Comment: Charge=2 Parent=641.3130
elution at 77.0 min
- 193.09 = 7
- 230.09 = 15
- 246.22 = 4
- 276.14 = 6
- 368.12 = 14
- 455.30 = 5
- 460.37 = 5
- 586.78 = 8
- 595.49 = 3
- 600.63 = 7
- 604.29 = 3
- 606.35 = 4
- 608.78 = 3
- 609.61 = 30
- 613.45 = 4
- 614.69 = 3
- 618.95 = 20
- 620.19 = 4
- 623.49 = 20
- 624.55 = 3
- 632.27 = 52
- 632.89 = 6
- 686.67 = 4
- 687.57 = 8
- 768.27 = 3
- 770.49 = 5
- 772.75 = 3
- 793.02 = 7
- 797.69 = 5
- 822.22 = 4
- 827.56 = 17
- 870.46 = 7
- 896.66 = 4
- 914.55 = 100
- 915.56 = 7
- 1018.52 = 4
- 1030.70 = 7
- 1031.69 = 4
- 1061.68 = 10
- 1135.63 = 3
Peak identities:
- y2 +VK, 246.22
- y4 +TI, 460.37
- y5 +Y, 623.49
- y6 +F, 770.49
- y7 +G, 827.56
- y8 +S, 914.55
- y9 +M[Oxidation], 1061.68
- b2 +[Carbamidomethyl]-YM[Oxidation], 368.12
- b3 +S, 455.30
- b9, 1135.63
- y5-NH3, 606.35
- y8-H2O, 896.66
- b8-H2O, 1018.52
- a1, 193.09
- precursor-H2O 2+, 632.27
- y5 isotope, 624.55
- y8 isotope, 915.56
Proposed sequence: [Carbamidomethyl]-YM[Oxidation]SGFYTIVK
Posterior probability: 0.80
Precursor neutral mass: 1280.611 Da

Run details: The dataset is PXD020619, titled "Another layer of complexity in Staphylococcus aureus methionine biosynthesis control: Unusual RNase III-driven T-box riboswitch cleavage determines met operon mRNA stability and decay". The biological material was derived from Staphylococcus aureus subsp. aureus str. Newman. Sample conditions: strain: Newman; material: cells; medium: chemically defined medium without methionine; treatment: methionine addition after methionine deprivation; dose: 10 mM methionine; time: 60 min after methionine addition; method: Orbitrap Elite, label-free. Digestion of the proteins employed trypsin. Dissociation method: CID. Fragment m/z values are accurate only to about 0.5.